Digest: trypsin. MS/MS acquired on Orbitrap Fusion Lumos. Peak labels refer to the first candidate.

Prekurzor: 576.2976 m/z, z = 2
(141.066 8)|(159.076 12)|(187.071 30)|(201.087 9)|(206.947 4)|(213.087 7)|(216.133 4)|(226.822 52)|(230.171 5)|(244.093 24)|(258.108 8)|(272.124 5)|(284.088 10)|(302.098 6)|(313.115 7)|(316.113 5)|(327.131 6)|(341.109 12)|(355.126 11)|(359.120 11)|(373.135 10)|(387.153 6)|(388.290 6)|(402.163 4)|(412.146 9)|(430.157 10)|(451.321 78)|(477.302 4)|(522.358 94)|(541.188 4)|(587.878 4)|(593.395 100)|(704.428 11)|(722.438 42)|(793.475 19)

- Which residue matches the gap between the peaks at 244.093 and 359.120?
  For a gap of 115.027, the match is aspartate (D), with residue mass 115.027.

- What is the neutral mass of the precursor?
  The expression (m/z − 1.00728) × 2 evaluates to 1150.581 Da.

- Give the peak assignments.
  593.395 = y3 | 522.358 = y2 | 451.321 = y1 | 722.438 = y4 | 187.071 = b2 | 244.093 = b3 | 793.475 = y5 | 341.109 = b4-18 | 159.076 = a2 | 704.428 = y4-18 | 359.120 = b4 | 284.088 = int(EGD-18) | 373.135 = int(EGDA) | 430.157 = b5 | 201.087 = int(AE) | 412.146 = b5-18 | 302.098 = int(EGD) | 387.153 = int(DAEA) | 316.113 = int(DAE) | 272.124 = int(AEA) | 541.188 = b6-18 | 402.163 = a5

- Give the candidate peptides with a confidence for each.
  GEGDAEAAK[TMTpro] (0.99)

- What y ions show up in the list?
  y1, y2, y3, y4 and y5.